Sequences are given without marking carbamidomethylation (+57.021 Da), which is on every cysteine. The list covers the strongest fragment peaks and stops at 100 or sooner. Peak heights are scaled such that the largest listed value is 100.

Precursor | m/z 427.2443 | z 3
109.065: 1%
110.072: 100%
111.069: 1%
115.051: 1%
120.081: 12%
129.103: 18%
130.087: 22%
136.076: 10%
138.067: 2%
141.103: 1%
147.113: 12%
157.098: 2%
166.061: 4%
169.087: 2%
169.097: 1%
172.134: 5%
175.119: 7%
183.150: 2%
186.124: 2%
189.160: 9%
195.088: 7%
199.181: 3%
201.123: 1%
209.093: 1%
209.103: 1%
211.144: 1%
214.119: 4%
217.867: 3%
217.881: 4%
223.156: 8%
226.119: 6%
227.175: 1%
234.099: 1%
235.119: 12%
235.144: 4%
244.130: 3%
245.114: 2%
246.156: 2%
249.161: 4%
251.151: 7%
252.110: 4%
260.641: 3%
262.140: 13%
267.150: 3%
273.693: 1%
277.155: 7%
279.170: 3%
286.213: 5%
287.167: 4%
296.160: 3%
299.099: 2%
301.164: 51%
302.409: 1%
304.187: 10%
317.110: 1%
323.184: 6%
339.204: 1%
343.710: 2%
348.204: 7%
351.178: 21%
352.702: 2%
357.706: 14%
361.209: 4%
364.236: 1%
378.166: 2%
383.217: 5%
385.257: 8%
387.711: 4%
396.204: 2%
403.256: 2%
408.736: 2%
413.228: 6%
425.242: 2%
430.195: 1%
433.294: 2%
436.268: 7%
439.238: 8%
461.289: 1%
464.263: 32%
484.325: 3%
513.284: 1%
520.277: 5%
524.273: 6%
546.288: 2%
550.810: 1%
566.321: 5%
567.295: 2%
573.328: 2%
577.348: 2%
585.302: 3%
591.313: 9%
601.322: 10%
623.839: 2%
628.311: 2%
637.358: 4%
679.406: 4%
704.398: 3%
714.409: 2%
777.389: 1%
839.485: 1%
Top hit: NK[GG]MILYQKK [25%] / NKMILYQK[GG]K [10%]
The fragments leave the site open.
Neutral mass: 1278.711 Da
Marked peaks, taking the likeliest candidate: [(147.11, "y1"), (566.32, "y4"), (679.41, "y5"), (601.32, "b4"), (301.16, "b4(2+)"), (714.41, "b5"), (357.71, "b5(2+)"), (439.24, "b6(2+)"), (129.10, "y1-18"), (130.09, "y1-17"), (573.33, "a4"), (136.08, "imm. Y")]

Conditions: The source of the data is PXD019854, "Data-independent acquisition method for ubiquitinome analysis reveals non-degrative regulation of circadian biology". In terms of species, the sample is from Homo sapiens. Experimental condition: strain: U2OS; material: cells; treatment: MG132 (proteasome inhibitor); dose: 10 µM; time: 4 h; medium: DMEM with 10% fetal bovine serum; extract: diGly (K-ε-GG) antibody enrichment; fraction: pool P2. The proteins had been digested by trypsin. Acquisition details: instrument Q Exactive, fragmentation HCD.